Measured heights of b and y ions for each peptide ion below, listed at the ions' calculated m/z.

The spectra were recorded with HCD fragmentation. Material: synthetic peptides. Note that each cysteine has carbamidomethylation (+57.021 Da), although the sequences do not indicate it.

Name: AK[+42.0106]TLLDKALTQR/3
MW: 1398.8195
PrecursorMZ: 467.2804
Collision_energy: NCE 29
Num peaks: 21
175.1190 6 y1
242.1499 29 b2
303.1775 1 y2
343.1976 9 b3
358.7243 9 y6^2+
404.2252 24 y3
406.7475 1 b7^2+
416.2378 9 y7^2+
456.2816 3 b4
472.7798 26 y8^2+
517.3093 29 y4
529.3218 22 y9^2+
579.8457 100 y10^2+
588.3464 40 y5
664.8984 20 y11^2+
684.3926 1 b6
716.4413 13 y6
831.4683 21 y7
883.5247 3 b8
944.5524 13 y8
1057.6365 1 y9

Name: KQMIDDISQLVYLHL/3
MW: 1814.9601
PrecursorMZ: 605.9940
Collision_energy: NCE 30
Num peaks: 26
132.1019 14 y1
251.1463 15 b4^2+
257.1608 3 b2
269.1608 84 y2
273.1577 2 y4^2+
308.6598 2 b5^2+
322.6920 3 y5^2+
366.1733 5 b6^2+
382.2449 29 y3
388.2013 4 b3
422.7153 3 b7^2+
466.2313 14 b8^2+
501.2854 12 b4
530.2606 5 b9^2+
545.3082 62 y4
586.8026 4 b10^2+
616.3123 11 b5
644.3766 77 y5
731.3392 100 b6
757.4607 47 y6
844.4233 41 b7
885.5193 10 y7
931.4553 12 b8
972.5513 16 y8
1059.5139 31 b9
1172.5980 6 b10

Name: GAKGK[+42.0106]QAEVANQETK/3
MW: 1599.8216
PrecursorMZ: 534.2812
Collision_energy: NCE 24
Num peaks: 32
129.0659 3 b2
147.1128 6 y1
248.1605 6 y2
257.1608 1 b3
306.6768 10 b6^2+
310.1559 1 y5^2+
342.1954 23 b7^2+
345.6745 7 y6^2+
377.2031 4 y3
395.2087 14 y7^2+
406.7167 50 b8^2+
456.2509 28 b9^2+
459.7300 1 y8^2+
484.2878 11 b5
491.7694 10 b10^2+
495.2485 3 y9^2+
505.2617 6 y4
548.7909 3 b11^2+
612.3464 17 b6
612.8202 1 b12^2+
619.3046 40 y5
677.3415 4 b13^2+
683.3835 17 b7
690.3417 100 y6
727.8654 4 b14^2+
736.8888 8 y13^2+
789.4101 68 y7
812.4261 38 b8
911.4945 9 b9
918.4527 26 y8
982.5316 3 b10
989.4898 11 y9

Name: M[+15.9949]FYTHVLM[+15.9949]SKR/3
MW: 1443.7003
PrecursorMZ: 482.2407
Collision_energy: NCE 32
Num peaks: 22
175.1190 59 y1
269.1443 8 y4^2+
295.1111 16 b2
303.2139 6 y2
325.6863 26 y5^2+
348.6441 12 b5^2+
375.2206 22 y6^2+
390.2459 41 y3
443.7500 86 y7^2+
458.1744 11 b3
494.2738 72 y8^2+
537.2814 63 y4
559.2221 11 b4
575.8055 84 y9^2+
649.3397 36 y10^2+
650.3654 100 y5
696.2810 11 b5
749.4338 41 y6
795.3494 3 b6
886.4927 11 y7
908.4335 2 b7
987.5404 4 y8

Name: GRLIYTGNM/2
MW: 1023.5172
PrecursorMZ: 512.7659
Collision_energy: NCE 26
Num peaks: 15
150.0583 60 y1
214.1299 4 b2
264.1013 27 y2
321.1227 11 y3
327.2139 4 b3
352.7081 6 b6^2+
381.2189 1 b7^2+
422.1704 13 y4
438.2403 6 b8^2+
440.2980 59 b4
585.2337 13 y5
603.3613 69 b5
704.4090 57 b6
761.4304 61 b7
875.4734 100 b8

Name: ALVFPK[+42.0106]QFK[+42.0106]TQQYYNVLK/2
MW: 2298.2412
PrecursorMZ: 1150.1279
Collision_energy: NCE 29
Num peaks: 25
147.1128 9 y1
185.1284 70 b2
260.1969 24 y2
284.1969 100 b3
359.2653 8 y3
431.2653 9 b4
473.3082 20 y4
636.3715 17 y5
698.4236 3 b6
799.4349 15 y6
801.4197 1 y12^2+
826.4822 4 b7
886.4725 3 y13^2+
927.4935 14 y7
934.9989 78 y14^2+
973.5505 3 b8
1008.5331 38 y15^2+
1055.5520 13 y8
1143.6561 3 b9
1156.5997 31 y9
1326.7052 21 y10
1473.7737 19 y11
1601.8323 15 y12
1771.9377 4 y13
1868.9905 21 y14

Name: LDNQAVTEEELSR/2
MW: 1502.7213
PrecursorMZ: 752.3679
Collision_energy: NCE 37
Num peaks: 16
175.1190 22 y1
229.1183 18 b2
262.1510 11 y2
343.1612 14 b3
375.2350 17 y3
471.2198 7 b4
504.2776 20 y4
542.2569 7 b5
633.3203 27 y5
762.3629 22 y6
863.4105 100 y7
962.4789 80 y8
1033.5160 72 y9
1161.5746 10 y10
1275.6176 5 y11
1390.6445 4 y12